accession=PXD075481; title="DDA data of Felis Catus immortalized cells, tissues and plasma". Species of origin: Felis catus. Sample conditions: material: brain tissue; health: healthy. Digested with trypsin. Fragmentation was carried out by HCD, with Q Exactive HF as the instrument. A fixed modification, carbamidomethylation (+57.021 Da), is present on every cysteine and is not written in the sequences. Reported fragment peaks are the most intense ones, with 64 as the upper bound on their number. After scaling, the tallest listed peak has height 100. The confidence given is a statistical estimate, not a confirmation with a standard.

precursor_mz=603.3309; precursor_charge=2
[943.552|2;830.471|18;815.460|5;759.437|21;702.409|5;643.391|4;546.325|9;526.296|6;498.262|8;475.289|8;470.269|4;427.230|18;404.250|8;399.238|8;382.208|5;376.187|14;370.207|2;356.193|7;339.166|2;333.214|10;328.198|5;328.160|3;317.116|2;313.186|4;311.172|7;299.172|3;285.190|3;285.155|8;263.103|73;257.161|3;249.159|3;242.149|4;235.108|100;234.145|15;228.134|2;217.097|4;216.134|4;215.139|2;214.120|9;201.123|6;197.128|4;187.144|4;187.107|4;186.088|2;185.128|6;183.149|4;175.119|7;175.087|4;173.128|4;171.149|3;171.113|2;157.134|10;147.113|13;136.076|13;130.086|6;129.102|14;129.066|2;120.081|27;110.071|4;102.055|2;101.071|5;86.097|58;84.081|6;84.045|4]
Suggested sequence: DFLAGGVAAAVSK
How sure: 99%
Modified residues: none; Elemental formula: C54H88N14O17; Calculated monoisotopic mass: 1204.6452 Da; Taxon: Felis catus; Residues whose order the peaks leave open: D1-F2, G6-V7
Peak annotations: [(84.081, "Imm-K-NH3"), (86.097, "Imm-L/I"), (101.071, "internal AG-CO"), (120.081, "Imm-F"), (129.066, "internal AG"), (129.102, "y(1)-H2O"), (130.086, "y(1)-NH3"), (147.113, "y(1)"), (157.134, "internal LA-CO"), (171.113, "internal VA"), (185.128, "internal LA"), (186.088, "internal AGG"), (187.107, "internal VS"), (214.120, "internal GGV"), (216.134, "y(2)-H2O"), (228.134, "internal GVA"), (234.145, "y(2)"), (235.108, "a(2)"), (242.149, "internal LAG"), (263.103, "b(2)"), (285.155, "internal AGGV"), (299.172, "internal LAGG"), (313.186, "internal VAAA"), (333.214, "y(3)"), (376.187, "b(3)"), (404.250, "y(4)"), (475.289, "y(5)"), (546.325, "y(6)"), (702.409, "y(8)"), (759.437, "y(9)"), (830.471, "y(10)"), (943.552, "y(11)")]